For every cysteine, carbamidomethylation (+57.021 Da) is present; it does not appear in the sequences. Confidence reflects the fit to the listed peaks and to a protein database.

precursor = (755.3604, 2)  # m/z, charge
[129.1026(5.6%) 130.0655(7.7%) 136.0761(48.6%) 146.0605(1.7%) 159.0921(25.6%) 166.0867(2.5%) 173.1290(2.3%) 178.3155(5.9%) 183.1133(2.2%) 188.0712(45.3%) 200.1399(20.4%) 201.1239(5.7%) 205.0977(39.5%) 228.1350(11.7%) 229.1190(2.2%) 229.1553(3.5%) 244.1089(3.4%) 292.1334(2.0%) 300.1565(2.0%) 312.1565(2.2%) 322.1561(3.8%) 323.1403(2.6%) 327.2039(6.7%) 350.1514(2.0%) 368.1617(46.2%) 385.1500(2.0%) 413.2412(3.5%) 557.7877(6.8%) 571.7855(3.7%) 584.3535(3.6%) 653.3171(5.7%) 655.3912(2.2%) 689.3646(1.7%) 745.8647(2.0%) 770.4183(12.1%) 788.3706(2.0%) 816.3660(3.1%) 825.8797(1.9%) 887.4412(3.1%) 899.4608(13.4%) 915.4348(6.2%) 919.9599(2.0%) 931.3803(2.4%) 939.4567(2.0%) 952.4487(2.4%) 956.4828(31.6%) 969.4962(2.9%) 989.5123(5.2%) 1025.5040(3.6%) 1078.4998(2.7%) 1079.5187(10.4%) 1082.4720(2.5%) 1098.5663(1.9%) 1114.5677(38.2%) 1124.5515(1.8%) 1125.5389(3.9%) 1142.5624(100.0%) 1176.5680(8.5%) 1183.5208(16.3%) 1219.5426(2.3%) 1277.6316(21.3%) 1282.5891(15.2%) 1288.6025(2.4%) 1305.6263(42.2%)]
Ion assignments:
136.0761 → imm(Y)
159.0921 → imm(W)
173.1290 → internal VT-CO
183.1133 → internal VT-H2O
200.1399 → a2+
201.1239 → internal VT
205.0977 → y1+
228.1350 → b2+
244.1089 → internal GW
327.2039 → b3+
350.1514 → y2-H2O+
368.1617 → y2+
571.7855 → b10++
584.3535 → b5+
653.3171 → b11++
655.3912 → b6+
770.4183 → b7+
899.4608 → b8+
939.4567 → b9-NH3+
956.4828 → b9+
1082.4720 → y8+
1114.5677 → a10+
1124.5515 → b10-H2O+
1125.5389 → b10-NH3+
1142.5624 → b10+
1183.5208 → y9+
1277.6316 → a11+
1282.5891 → y10+
1288.6025 → b11-NH3+
1305.6263 → b11+
Possible identities:
- NLVTRADEGWYW, probability 0.99
PTMs: none; Elemental formula: C70H96N18O20; Monoisotopic mass: 1508.7048 Da; Error: +0.9 ppm; Explained intensity: 77%; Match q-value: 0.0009; Protein's organism: Homo sapiens; Neutral mass: 1508.706 Da; Order not shown by the fragments: N1-L2

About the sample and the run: Sample organism: Homo sapiens. Conditions of this sample: method: Orbitrap Fusion Lumos, chymotrypsin digest, EThcD. Protein cleavage by chymotrypsin. How were the ions fragmented? By HCD.